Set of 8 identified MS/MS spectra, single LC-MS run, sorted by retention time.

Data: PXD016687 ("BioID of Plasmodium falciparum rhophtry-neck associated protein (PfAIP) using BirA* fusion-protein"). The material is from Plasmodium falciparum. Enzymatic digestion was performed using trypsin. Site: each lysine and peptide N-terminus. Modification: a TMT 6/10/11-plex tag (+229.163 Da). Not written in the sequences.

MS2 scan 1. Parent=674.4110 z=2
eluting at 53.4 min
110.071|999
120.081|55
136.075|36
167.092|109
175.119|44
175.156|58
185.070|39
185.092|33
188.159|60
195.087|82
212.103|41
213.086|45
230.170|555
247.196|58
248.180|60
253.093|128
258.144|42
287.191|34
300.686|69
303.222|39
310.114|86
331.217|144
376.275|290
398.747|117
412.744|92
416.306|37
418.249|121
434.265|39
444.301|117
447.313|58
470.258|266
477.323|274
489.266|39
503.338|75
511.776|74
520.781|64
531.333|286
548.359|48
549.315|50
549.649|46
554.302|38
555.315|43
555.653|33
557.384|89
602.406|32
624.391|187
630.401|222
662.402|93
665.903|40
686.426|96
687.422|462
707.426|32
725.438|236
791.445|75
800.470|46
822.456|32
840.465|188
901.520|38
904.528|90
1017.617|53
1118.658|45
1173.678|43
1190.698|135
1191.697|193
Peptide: TILENTAK, probability 90%
Mods: only the fixed ones
Intensity explained: 33%
Protein's organism: Plasmodium falciparum
Matched peaks:
110.071|999 = unknown
120.081|55 = unknown
136.075|36 = unknown
167.092|109 = unknown
175.119|44 = unknown
175.156|58 = unknown
185.070|39 = unknown
185.092|33 = unknown
188.159|60 = unknown
195.087|82 = unknown
212.103|41 = unknown
213.086|45 = unknown
230.170|555 = tag ion
247.196|58 = unknown
248.180|60 = unknown
253.093|128 = unknown
258.144|42 = unknown
287.191|34 = unknown
300.686|69 = unknown
303.222|39 = a1
310.114|86 = unknown
331.217|144 = b1
376.275|290 = y1
398.747|117 = unknown
412.744|92 = unknown
416.306|37 = a2
418.249|121 = unknown
434.265|39 = unknown
444.301|117 = b2
447.313|58 = y2
470.258|266 = int. ILEN
477.323|274 = unknown
489.266|39 = unknown
503.338|75 = unknown
511.776|74 = unknown
520.781|64 = unknown
531.333|286 = y3-NH3
548.359|48 = y3
549.315|50 = unknown
549.649|46 = unknown
554.302|38 = unknown
555.315|43 = unknown
555.653|33 = unknown
557.384|89 = b3
602.406|32 = unknown
624.391|187 = unknown
630.401|222 = unknown
662.402|93 = y4
665.903|40 = precursor-NH3 2+
686.426|96 = b4
687.422|462 = unknown
707.426|32 = unknown
725.438|236 = unknown
791.445|75 = y5
800.470|46 = b5
822.456|32 = unknown
840.465|188 = unknown
901.520|38 = b6
904.528|90 = y6
1017.617|53 = y7
1118.658|45 = unknown
1173.678|43 = unknown
1190.698|135 = unknown
1191.697|193 = unknown

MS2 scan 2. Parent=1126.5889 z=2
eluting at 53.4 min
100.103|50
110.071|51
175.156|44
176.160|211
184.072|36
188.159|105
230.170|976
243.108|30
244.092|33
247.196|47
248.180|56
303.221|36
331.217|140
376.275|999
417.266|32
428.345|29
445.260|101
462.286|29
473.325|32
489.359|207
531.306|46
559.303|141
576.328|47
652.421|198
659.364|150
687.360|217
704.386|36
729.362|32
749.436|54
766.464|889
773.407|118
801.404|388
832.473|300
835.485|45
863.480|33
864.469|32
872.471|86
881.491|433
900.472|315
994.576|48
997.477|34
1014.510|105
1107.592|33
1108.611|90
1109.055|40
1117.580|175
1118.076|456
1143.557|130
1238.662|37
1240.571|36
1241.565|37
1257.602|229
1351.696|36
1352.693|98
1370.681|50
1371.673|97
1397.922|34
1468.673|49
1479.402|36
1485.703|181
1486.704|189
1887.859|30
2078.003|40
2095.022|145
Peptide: TNNQNVNENIN(+0.98)NYIK picked at isotope +1, probability 90%
Mods: deamidation on N11
Intensity explained: 83%
Protein's organism: Plasmodium falciparum
Matched peaks:
100.103|50 = unknown
110.071|51 = unknown
175.156|44 = unknown
176.160|211 = unknown
184.072|36 = unknown
188.159|105 = unknown
230.170|976 = tag ion
243.108|30 = int. NQ
244.092|33 = int. NE
247.196|47 = unknown
248.180|56 = unknown
303.221|36 = a1
331.217|140 = b1
376.275|999 = y1
417.266|32 = a2
428.345|29 = unknown
445.260|101 = b2
462.286|29 = unknown
473.325|32 = unknown
489.359|207 = y2
531.306|46 = a3
559.303|141 = b3
576.328|47 = unknown
652.421|198 = y3
659.364|150 = a4
687.360|217 = b4
704.386|36 = unknown
729.362|32 = unknown
749.436|54 = y4-NH3
766.464|889 = y4
773.407|118 = a5
801.404|388 = b5
832.473|300 = unknown
835.485|45 = unknown
863.480|33 = unknown
864.469|32 = y5-NH3
872.471|86 = a6
881.491|433 = y5
900.472|315 = b6
994.576|48 = y6
997.477|34 = unknown
1014.510|105 = b7
1107.592|33 = unknown
1108.611|90 = y7
1109.055|40 = unknown
1117.580|175 = precursor-NH3 2+
1118.076|456 = precursor-NH3 2+ M+1
1143.557|130 = b8
1238.662|37 = unknown
1240.571|36 = b9-NH3
1241.565|37 = b9-NH3 M+1
1257.602|229 = b9
1351.696|36 = y9
1352.693|98 = y9 M+1
1370.681|50 = b10
1371.673|97 = b10 M+1
1397.922|34 = unknown
1468.673|49 = b11-NH3
1479.402|36 = unknown
1485.703|181 = b11
1486.704|189 = b11 M+1
1887.859|30 = unknown
2078.003|40 = unknown
2095.022|145 = unknown

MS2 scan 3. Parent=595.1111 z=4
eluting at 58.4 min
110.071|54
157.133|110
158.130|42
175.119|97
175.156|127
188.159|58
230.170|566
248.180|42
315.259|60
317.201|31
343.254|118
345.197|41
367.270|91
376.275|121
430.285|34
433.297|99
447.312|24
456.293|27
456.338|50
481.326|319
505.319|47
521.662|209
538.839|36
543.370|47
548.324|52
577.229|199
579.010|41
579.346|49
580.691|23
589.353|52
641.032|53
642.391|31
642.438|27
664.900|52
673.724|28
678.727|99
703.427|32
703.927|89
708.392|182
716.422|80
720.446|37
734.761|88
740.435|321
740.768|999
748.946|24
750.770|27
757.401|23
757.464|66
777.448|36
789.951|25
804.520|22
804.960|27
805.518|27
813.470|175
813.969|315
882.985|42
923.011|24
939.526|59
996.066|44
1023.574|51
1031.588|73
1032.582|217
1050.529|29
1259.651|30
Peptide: LLGEGDKEDVKEK picked at isotope +1, probability 99%
Mods: only the fixed ones
Intensity explained: 31%
Matched peaks:
110.071|54 = unknown
157.133|110 = unknown
158.130|42 = unknown
175.119|97 = unknown
175.156|127 = unknown
188.159|58 = unknown
230.170|566 = tag ion
248.180|42 = unknown
315.259|60 = a1
317.201|31 = unknown
343.254|118 = b1
345.197|41 = unknown
367.270|91 = unknown
376.275|121 = y1
430.285|34 = unknown
433.297|99 = unknown
447.312|24 = unknown
456.293|27 = unknown
456.338|50 = b2
481.326|319 = y4 2+
505.319|47 = y2
521.662|209 = y7 3+
538.839|36 = y5 2+
543.370|47 = unknown
548.324|52 = unknown
577.229|199 = unknown
579.010|41 = y9 3+
579.346|49 = y9 3+ M+1
580.691|23 = unknown
589.353|52 = unknown
641.032|53 = y11 3+
642.391|31 = unknown
642.438|27 = unknown
664.900|52 = unknown
673.724|28 = unknown
678.727|99 = y12 3+
703.427|32 = unknown
703.927|89 = unknown
708.392|182 = b9 2+
716.422|80 = unknown
720.446|37 = unknown
734.761|88 = unknown
740.435|321 = unknown
740.768|999 = unknown
748.946|24 = unknown
750.770|27 = unknown
757.401|23 = unknown
757.464|66 = unknown
777.448|36 = unknown
789.951|25 = unknown
804.520|22 = unknown
804.960|27 = unknown
805.518|27 = unknown
813.470|175 = unknown
813.969|315 = unknown
882.985|42 = unknown
923.011|24 = unknown
939.526|59 = unknown
996.066|44 = unknown
1023.574|51 = unknown
1031.588|73 = unknown
1032.582|217 = unknown
1050.529|29 = unknown
1259.651|30 = unknown

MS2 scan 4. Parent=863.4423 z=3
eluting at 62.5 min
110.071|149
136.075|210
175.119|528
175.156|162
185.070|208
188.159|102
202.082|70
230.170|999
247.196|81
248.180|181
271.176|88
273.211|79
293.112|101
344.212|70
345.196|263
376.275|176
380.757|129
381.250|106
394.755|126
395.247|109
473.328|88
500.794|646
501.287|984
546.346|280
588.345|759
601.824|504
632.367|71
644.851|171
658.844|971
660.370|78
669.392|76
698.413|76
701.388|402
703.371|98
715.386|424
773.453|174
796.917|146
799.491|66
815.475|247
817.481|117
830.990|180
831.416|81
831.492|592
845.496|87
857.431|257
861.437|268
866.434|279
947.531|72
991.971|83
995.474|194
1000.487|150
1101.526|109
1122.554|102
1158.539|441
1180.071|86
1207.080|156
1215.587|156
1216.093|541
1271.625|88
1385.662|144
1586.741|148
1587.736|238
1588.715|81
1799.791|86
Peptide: N(+0.98)SKPDSNNIYEYDSNVIR picked at isotope +1, probability 90%
Mods: deamidation on N1
Intensity explained: 57%
Protein's organism: Plasmodium falciparum
Matched peaks:
110.071|149 = unknown
136.075|210 = imm. Y
175.119|528 = y1
175.156|162 = unknown
185.070|208 = unknown
188.159|102 = unknown
202.082|70 = int. SN
230.170|999 = tag ion
247.196|81 = unknown
248.180|181 = unknown
271.176|88 = y2-NH3
273.211|79 = unknown
293.112|101 = int. YE
344.212|70 = unknown
345.196|263 = b1
376.275|176 = unknown
380.757|129 = unknown
381.250|106 = unknown
394.755|126 = unknown
395.247|109 = b3 2+
473.328|88 = unknown
500.794|646 = unknown
501.287|984 = b5 2+
546.346|280 = unknown
588.345|759 = y5
601.824|504 = b7 2+
632.367|71 = unknown
644.851|171 = unknown
658.844|971 = b8 2+
660.370|78 = unknown
669.392|76 = unknown
698.413|76 = unknown
701.388|402 = unknown
703.371|98 = y6
715.386|424 = b9 2+
773.453|174 = unknown
796.917|146 = b10 2+
799.491|66 = unknown
815.475|247 = unknown
817.481|117 = unknown
830.990|180 = unknown
831.416|81 = unknown
831.492|592 = unknown
845.496|87 = unknown
857.431|257 = precursor-NH3 3+
861.437|268 = b11 2+
866.434|279 = y7
947.531|72 = unknown
991.971|83 = b13-NH3 2+
995.474|194 = y8
1000.487|150 = b13 2+
1101.526|109 = unknown
1122.554|102 = unknown
1158.539|441 = y9
1180.071|86 = unknown
1207.080|156 = unknown
1215.587|156 = unknown
1216.093|541 = unknown
1271.625|88 = y10
1385.662|144 = y11
1586.741|148 = y13
1587.736|238 = y13 M+1
1588.715|81 = unknown
1799.791|86 = unknown

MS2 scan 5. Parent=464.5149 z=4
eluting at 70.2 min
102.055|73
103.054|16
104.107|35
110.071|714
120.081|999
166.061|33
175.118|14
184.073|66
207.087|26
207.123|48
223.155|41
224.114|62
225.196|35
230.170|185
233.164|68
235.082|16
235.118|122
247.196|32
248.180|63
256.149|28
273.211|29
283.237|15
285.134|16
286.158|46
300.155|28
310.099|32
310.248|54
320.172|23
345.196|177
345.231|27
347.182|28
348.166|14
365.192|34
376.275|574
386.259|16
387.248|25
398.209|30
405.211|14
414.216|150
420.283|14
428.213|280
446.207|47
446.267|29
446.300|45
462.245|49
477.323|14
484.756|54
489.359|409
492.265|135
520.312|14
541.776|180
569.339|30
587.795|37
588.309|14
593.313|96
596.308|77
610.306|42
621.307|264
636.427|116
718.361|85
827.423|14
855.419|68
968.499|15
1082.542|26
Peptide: DFEPHINHFIK, probability 99%
Mods: only the fixed ones
Intensity explained: 78%
Protein's organism: Plasmodium falciparum
Matched peaks:
102.055|73 = imm. E
103.054|16 = unknown
104.107|35 = unknown
110.071|714 = imm. H
120.081|999 = imm. F
166.061|33 = unknown
175.118|14 = unknown
184.073|66 = unknown
207.087|26 = unknown
207.123|48 = int. PH-CO
223.155|41 = unknown
224.114|62 = unknown
225.196|35 = unknown
230.170|185 = tag ion
233.164|68 = unknown
235.082|16 = unknown
235.118|122 = int. PH
247.196|32 = unknown
248.180|63 = unknown
256.149|28 = unknown
273.211|29 = unknown
283.237|15 = unknown
285.134|16 = int. HF
286.158|46 = unknown
300.155|28 = unknown
310.099|32 = unknown
310.248|54 = unknown
320.172|23 = unknown
345.196|177 = b1
345.231|27 = unknown
347.182|28 = unknown
348.166|14 = unknown
365.192|34 = int. HIN
376.275|574 = y1
386.259|16 = unknown
387.248|25 = y4 2+
398.209|30 = unknown
405.211|14 = unknown
414.216|150 = unknown
420.283|14 = unknown
428.213|280 = b5 2+
446.207|47 = unknown
446.267|29 = unknown
446.300|45 = unknown
462.245|49 = int. PHIN
477.323|14 = unknown
484.756|54 = b6 2+
489.359|409 = y2
492.265|135 = b2
520.312|14 = unknown
541.776|180 = b7 2+
569.339|30 = y7 2+
587.795|37 = unknown
588.309|14 = unknown
593.313|96 = a3
596.308|77 = unknown
610.306|42 = b8 2+
621.307|264 = b3
636.427|116 = y3
718.361|85 = b4
827.423|14 = a5
855.419|68 = b5
968.499|15 = b6
1082.542|26 = b7

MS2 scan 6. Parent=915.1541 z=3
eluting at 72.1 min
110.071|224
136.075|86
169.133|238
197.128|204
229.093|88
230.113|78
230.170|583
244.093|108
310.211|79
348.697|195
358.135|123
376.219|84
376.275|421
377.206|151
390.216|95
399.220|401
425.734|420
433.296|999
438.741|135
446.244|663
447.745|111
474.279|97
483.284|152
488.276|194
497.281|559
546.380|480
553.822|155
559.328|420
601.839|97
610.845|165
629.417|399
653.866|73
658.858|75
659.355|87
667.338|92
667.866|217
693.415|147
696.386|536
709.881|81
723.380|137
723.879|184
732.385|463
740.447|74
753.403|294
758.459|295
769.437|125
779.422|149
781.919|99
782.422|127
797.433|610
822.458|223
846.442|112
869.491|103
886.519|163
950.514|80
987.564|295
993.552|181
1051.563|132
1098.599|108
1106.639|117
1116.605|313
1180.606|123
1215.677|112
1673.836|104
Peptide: TDIHTPVLNNEVETQEM(+15.99)LGK picked at isotope +1, probability 99%
Mods: oxidation on M17
Intensity explained: 87%
Protein's organism: Plasmodium falciparum
Matched peaks:
110.071|224 = imm. H
136.075|86 = unknown
169.133|238 = int. PV-CO
197.128|204 = int. PV
229.093|88 = int. NN
230.113|78 = int. TQ
230.170|583 = tag ion
244.093|108 = int. NE
310.211|79 = int. PVL
348.697|195 = b4 2+
358.135|123 = int. NNE
376.219|84 = unknown
376.275|421 = y1
377.206|151 = unknown
390.216|95 = b5-H2O 2+
399.220|401 = b5 2+
425.734|420 = unknown
433.296|999 = y2
438.741|135 = b6-H2O 2+
446.244|663 = b2
447.745|111 = b6 2+
474.279|97 = unknown
483.284|152 = unknown
488.276|194 = b7-H2O 2+
497.281|559 = b7 2+
546.380|480 = y3
553.822|155 = b8 2+
559.328|420 = b3
601.839|97 = b9-H2O 2+
610.845|165 = b9 2+
629.417|399 = y4-CH4SO
653.866|73 = unknown
658.858|75 = b10-H2O 2+
659.355|87 = b10-NH3 2+
667.338|92 = int. PVLNNE
667.866|217 = b10 2+
693.415|147 = y4
696.386|536 = b4
709.881|81 = unknown
723.380|137 = b11-H2O 2+
723.879|184 = b11-NH3 2+
732.385|463 = b11 2+
740.447|74 = unknown
753.403|294 = unknown
758.459|295 = y5-CH4SO
769.437|125 = a5
779.422|149 = b5-H2O
781.919|99 = b12 2+
782.422|127 = b12 2+ M+1
797.433|610 = b5
822.458|223 = y5
846.442|112 = b13 2+
869.491|103 = unknown
886.519|163 = y6-CH4SO
950.514|80 = y6
987.564|295 = y7-CH4SO
993.552|181 = b7
1051.563|132 = y7
1098.599|108 = unknown
1106.639|117 = b8
1116.605|313 = y8-CH4SO
1180.606|123 = y8
1215.677|112 = y9-CH4SO
1673.836|104 = unknown

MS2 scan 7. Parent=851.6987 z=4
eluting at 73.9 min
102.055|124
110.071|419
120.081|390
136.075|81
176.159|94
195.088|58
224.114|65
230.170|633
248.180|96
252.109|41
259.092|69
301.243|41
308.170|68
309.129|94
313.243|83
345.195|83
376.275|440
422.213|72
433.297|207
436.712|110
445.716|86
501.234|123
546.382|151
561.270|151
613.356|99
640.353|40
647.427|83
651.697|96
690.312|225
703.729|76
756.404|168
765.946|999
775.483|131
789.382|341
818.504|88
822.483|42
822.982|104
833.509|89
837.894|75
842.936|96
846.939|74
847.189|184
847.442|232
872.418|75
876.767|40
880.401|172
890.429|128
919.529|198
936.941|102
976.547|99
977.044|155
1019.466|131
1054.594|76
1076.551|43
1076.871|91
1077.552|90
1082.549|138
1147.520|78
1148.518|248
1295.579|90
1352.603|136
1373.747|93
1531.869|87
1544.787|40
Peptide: SEDEVTQ(+0.98)EFGVNHGIPKGEDQTLGK picked at isotope +1, probability 90%
Mods: deamidation on Q7
Intensity explained: 78%
Matched peaks:
102.055|124 = imm. E
110.071|419 = imm. H
120.081|390 = imm. F
136.075|81 = unknown
176.159|94 = unknown
195.088|58 = int. HG
224.114|65 = int. NH-CO
230.170|633 = tag ion
248.180|96 = unknown
252.109|41 = int. NH
259.092|69 = int. Q(+0.98)E
301.243|41 = unknown
308.170|68 = int. HGI
309.129|94 = int. NHG
313.243|83 = unknown
345.195|83 = unknown
376.275|440 = y1
422.213|72 = int. NHGI
433.297|207 = y2
436.712|110 = unknown
445.716|86 = unknown
501.234|123 = unknown
546.382|151 = y3
561.270|151 = b3
613.356|99 = y13 3+
640.353|40 = unknown
647.427|83 = y4
651.697|96 = unknown
690.312|225 = b4
703.729|76 = unknown
756.404|168 = int. PKGED
765.946|999 = y10 2+
775.483|131 = y5
789.382|341 = b5
818.504|88 = unknown
822.483|42 = y11 2+
822.982|104 = y11 2+ M+1
833.509|89 = unknown
837.894|75 = unknown
842.936|96 = unknown
846.939|74 = precursor-H2O 4+
847.189|184 = precursor-NH3 4+
847.442|232 = precursor-NH3 4+ M+1
872.418|75 = b6-H2O
876.767|40 = b20 3+
880.401|172 = b14 2+
890.429|128 = b6
919.529|198 = y13 2+
936.941|102 = b15 2+
976.547|99 = y14 2+
977.044|155 = y14 2+ M+1
1019.466|131 = b7
1054.594|76 = y16 2+
1076.551|43 = unknown
1076.871|91 = unknown
1077.552|90 = unknown
1082.549|138 = unknown
1147.520|78 = unknown
1148.518|248 = b8
1295.579|90 = b9
1352.603|136 = b10
1373.747|93 = unknown
1531.869|87 = unknown
1544.787|40 = unknown

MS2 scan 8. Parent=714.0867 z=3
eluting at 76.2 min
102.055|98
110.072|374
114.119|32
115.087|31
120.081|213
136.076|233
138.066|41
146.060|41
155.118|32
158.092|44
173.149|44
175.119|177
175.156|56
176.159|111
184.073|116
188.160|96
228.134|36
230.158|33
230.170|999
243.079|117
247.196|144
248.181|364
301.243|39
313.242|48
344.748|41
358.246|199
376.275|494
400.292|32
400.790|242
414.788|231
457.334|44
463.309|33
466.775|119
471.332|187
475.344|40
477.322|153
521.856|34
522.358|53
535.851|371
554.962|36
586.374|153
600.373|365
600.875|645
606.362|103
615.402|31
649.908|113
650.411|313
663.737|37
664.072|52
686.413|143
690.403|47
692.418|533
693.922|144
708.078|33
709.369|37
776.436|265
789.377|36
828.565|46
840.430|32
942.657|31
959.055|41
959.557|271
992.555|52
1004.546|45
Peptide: KQIIEEVSM(+15.99)ETK picked at isotope +2, probability 99%
Mods: oxidation on M9
Intensity explained: 50%
Protein's organism: Plasmodium falciparum
Matched peaks:
102.055|98 = imm. E
110.072|374 = unknown
114.119|32 = unknown
115.087|31 = unknown
120.081|213 = unknown
136.076|233 = unknown
138.066|41 = unknown
146.060|41 = unknown
155.118|32 = unknown
158.092|44 = unknown
173.149|44 = unknown
175.119|177 = unknown
175.156|56 = unknown
176.159|111 = unknown
184.073|116 = unknown
188.160|96 = unknown
228.134|36 = unknown
230.158|33 = y2-H2O 2+
230.170|999 = tag ion
243.079|117 = unknown
247.196|144 = unknown
248.181|364 = unknown
301.243|39 = unknown
313.242|48 = unknown
344.748|41 = unknown
358.246|199 = b2 2+
376.275|494 = y1
400.292|32 = unknown
400.790|242 = unknown
414.788|231 = b3 2+
457.334|44 = unknown
463.309|33 = unknown
466.775|119 = unknown
471.332|187 = b4 2+
475.344|40 = unknown
477.322|153 = y2
521.856|34 = unknown
522.358|53 = unknown
535.851|371 = b5 2+
554.962|36 = unknown
586.374|153 = unknown
600.373|365 = b6 2+
600.875|645 = b6 2+ M+1
606.362|103 = y3
615.402|31 = unknown
649.908|113 = b7 2+
650.411|313 = b7 2+ M+1
663.737|37 = unknown
664.072|52 = unknown
686.413|143 = unknown
690.403|47 = unknown
692.418|533 = unknown
693.922|144 = unknown
708.078|33 = unknown
709.369|37 = unknown
776.436|265 = y5-CH4SO
789.377|36 = unknown
828.565|46 = b3
840.430|32 = y5
942.657|31 = unknown
959.055|41 = unknown
959.557|271 = unknown
992.555|52 = unknown
1004.546|45 = y7-CH4SO